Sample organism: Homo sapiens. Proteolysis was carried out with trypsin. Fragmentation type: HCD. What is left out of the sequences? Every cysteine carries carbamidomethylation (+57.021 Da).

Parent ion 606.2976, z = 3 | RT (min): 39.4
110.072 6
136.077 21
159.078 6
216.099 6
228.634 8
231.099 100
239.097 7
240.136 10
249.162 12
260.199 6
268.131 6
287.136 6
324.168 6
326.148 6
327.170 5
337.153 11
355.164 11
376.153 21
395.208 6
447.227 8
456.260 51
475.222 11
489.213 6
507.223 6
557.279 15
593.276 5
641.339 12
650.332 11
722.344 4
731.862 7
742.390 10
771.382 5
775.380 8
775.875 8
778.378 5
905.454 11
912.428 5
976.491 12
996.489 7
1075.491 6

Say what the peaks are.
110.072	imm. H
136.077	imm. Y
159.078	int TG
228.634	y_4++
240.136	a_3
268.131	b_3
287.136	int TGQ
324.168	int SVH
327.170	a_4
337.153	b_4-H2O
355.164	b_4
395.208	int SVHA
456.260	y_4
557.279	y_10++
641.339	y_6
650.332	y_12++
731.862	y_13++
742.390	y_7
775.380	y_14++
775.875	y_14++ 13C
905.454	y_8
912.428	b_9
976.491	y_9
1075.491	b_10

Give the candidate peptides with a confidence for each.
(pyro)-QGVSYSVHAYTGQPSPR
Reliability: very strong, 99%
Not ruled out: -